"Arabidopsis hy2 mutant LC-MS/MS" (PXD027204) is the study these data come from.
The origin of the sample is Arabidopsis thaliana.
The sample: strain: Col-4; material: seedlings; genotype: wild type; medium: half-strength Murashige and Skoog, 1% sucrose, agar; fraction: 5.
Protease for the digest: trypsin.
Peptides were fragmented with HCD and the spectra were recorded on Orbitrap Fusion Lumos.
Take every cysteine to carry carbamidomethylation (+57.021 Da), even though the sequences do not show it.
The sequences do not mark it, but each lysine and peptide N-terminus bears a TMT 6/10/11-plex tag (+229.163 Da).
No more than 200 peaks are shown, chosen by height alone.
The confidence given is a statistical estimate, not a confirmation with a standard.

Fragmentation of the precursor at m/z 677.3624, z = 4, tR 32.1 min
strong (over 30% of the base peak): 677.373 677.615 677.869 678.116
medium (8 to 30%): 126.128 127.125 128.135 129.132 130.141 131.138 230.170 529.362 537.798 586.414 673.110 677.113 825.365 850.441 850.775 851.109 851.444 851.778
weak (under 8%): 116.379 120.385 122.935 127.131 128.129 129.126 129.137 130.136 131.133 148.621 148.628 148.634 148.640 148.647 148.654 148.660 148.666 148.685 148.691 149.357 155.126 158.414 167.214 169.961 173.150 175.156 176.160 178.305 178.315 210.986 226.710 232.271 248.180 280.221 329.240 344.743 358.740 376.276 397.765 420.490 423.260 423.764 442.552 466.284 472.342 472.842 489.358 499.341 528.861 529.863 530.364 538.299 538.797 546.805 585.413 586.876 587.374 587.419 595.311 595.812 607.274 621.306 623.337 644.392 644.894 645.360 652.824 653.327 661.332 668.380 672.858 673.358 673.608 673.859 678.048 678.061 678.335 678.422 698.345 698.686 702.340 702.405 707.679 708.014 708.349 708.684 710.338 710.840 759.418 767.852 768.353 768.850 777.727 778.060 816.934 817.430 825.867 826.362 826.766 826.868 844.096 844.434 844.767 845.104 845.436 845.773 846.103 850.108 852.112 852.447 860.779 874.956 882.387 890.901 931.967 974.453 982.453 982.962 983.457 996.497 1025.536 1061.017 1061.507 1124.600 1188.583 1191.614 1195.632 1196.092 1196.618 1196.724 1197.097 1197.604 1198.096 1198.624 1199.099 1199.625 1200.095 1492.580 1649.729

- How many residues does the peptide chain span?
  The peptide has 15 residues.

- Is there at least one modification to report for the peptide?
  No modifications to list.

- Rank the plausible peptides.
  KEENDDDDDDNKPIK
Match probability: 0.99

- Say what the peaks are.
  126.128 reporter ion; 127.125 reporter ion; 127.131 reporter ion; 128.129 reporter ion; 128.135 reporter ion; 129.126 reporter ion; 129.132 reporter ion; 129.137 reporter ion; 130.136 reporter ion; 130.141 reporter ion; 131.133 reporter ion; 131.138 reporter ion; 230.170 whole tag; 358.740 b2^2; 376.276 y1; 423.260 b3^2; 423.764 b3^2 13C; 472.342 y4^2; 472.842 y4^2 13C; 489.358 y2; 529.362 y5^2; 529.863 y5^2 13C; 530.364 y5^2 13C2; 537.798 b5^2; 538.299 b5^2 13C; 538.797 b5^2 13C2; 586.414 y3; 586.876 y6^2; 587.374 y6^2 13C; 587.419 y3 13C; 595.311 b6^2; 595.812 b6^2 13C; 644.392 y7^2; 644.894 y7^2 13C; 652.824 b7^2; 653.327 b7^2 13C; 672.858 precursor-H2O^4; 673.110 precursor-NH3^4; 673.358 precursor-NH3^4 13C; 673.608 precursor-NH3^4 13C2; 673.859 precursor-NH3^4 13C3; 707.679 b12^3; 708.014 b12^3 13C; 708.349 b12^3 13C2; 708.684 b12^3 13C3; 710.338 b8^2; 710.840 b8^2 13C; 759.418 y9^2; 767.852 b9^2; 768.353 b9^2 13C; 768.850 b9^2 13C2; 777.727 b14^3; 778.060 b14^3 13C; 816.934 y10^2; 817.430 y10^2 13C; 825.365 b10^2; 825.867 b10^2 13C; 826.362 b10^2 13C2; 826.868 b10^2 13C3; 882.387 b11^2; 1061.017 b12^2; 1649.729 b10

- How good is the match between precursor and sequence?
  The calculated m/z equals 677.3615; accordingly, the error equals +1.4 ppm.

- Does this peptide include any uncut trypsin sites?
  The peptide has 1, after K1.